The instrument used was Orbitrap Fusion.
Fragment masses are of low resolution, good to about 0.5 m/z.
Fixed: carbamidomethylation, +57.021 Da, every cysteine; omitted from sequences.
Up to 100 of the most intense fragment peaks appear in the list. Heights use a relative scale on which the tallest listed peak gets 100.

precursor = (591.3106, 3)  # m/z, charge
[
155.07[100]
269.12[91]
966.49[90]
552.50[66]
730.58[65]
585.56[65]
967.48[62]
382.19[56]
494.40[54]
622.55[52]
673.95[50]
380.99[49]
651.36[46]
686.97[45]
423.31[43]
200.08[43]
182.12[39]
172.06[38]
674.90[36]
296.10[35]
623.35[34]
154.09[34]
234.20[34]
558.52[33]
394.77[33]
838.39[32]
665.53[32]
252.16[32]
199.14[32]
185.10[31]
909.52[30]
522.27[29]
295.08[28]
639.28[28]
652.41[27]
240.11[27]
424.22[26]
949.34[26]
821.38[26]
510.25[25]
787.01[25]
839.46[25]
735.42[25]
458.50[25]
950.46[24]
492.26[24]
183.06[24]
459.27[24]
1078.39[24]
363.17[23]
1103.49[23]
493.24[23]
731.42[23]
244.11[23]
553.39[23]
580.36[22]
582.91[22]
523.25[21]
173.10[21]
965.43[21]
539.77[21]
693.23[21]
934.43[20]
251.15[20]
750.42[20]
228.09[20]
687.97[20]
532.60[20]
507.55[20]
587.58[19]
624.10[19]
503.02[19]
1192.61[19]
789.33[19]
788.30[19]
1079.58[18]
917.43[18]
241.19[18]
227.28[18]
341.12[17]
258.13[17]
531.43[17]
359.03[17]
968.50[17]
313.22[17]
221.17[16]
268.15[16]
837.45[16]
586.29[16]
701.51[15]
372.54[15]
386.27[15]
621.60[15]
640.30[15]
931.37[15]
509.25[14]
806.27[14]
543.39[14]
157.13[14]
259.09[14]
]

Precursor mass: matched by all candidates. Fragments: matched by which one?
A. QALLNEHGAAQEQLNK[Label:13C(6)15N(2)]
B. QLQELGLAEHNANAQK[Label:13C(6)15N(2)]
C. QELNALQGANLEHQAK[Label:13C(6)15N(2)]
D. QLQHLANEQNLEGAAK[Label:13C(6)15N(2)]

Answer: A (QALLNEHGAAQEQLNK[Label:13C(6)15N(2)]).

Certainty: 99%
Peak annotations: 155.07 (y1), 269.12 (y2), 382.19 (y3), 510.25 (y4), 639.28 (y5), 838.39 (y7), 909.52 (y8), 966.49 (y9), 1103.49 (y10), 552.50 (y10^2), 673.95 (y12^2), 730.58 (y13^2), 787.01 (y14^2), 200.08 (b2), 313.22 (b3), 934.43 (b9), 251.15 (y2-H2O), 492.26 (y4-H2O), 821.38 (y7-NH3), 296.10 (b3-NH3), 522.27 (b5-H2O), 789.33 (b7-NH3), 423.31 (b8-H2O^2), 494.40 (b10-H2O^2), 686.97 (b13-H2O^2), 172.06 (a2), 585.56 (precursor-H2O^3), 640.30 (y5+i), 967.48 (y9+i)